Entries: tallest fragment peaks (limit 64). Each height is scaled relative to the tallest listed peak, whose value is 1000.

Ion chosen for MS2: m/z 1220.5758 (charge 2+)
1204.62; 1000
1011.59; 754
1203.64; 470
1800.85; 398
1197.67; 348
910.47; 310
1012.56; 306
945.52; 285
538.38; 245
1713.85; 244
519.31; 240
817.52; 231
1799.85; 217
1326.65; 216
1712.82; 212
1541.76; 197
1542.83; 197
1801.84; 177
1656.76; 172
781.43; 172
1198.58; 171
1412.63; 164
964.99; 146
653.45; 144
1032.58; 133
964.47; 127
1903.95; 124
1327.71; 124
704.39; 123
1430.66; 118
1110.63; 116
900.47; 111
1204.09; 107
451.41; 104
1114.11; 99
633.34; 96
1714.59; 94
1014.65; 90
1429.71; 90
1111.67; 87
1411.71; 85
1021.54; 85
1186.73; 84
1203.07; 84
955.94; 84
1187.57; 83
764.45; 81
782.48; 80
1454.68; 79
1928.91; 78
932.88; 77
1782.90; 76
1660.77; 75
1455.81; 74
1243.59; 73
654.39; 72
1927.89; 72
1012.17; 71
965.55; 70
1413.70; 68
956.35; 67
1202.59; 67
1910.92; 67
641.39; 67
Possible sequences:
#1 VDNALQSGNSQESVTEQDSK[iTRAQ8plex]: 99%
Molecular formula: C91[13C]7H162N29[15N]O42; Calculated monoisotopic mass: 2439.1668 Da; Measured neutral mass: 2439.137 Da
Peak assignments:
y1	451.41
y2	538.38
b6	641.39
y3	653.45
y3 13C	654.39
y4-NH3	764.45
y4	781.43
y4 13C	782.48
y14(2+)	900.47
y5	910.47
y15(2+)	964.47
y6	1011.59
y16-H2O(2+)	1012.17
y7	1110.63
y7 13C	1111.67
y8	1197.67
y8 13C	1198.58
b12	1243.59
y9	1326.65
y9 13C	1327.71
b14-H2O	1411.71
b14-NH3	1412.63
b14-NH3 13C	1413.70
b14	1429.71
y10	1454.68
y10 13C	1455.81
y11	1541.76
y11 13C	1542.83
y13	1712.82
y13 13C	1713.85
y14-NH3	1782.90
y14	1799.85
y15-NH3	1910.92
y15	1927.89
y15 13C	1928.91

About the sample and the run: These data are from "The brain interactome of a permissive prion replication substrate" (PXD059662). Sample from Mus musculus. Conditions of this sample: material: brain; treatment: in vivo formaldehyde crosslinking (transcardiac perfusion); extract: anti-PrP immunoprecipitation eluate (HuM-D18 Fab), tryptic peptides. Enzyme used for proteolysis: trypsin. Mass spectrometer Orbitrap Fusion, fragmentation CID. MS2 resolution: low (0.5 m/z tolerance).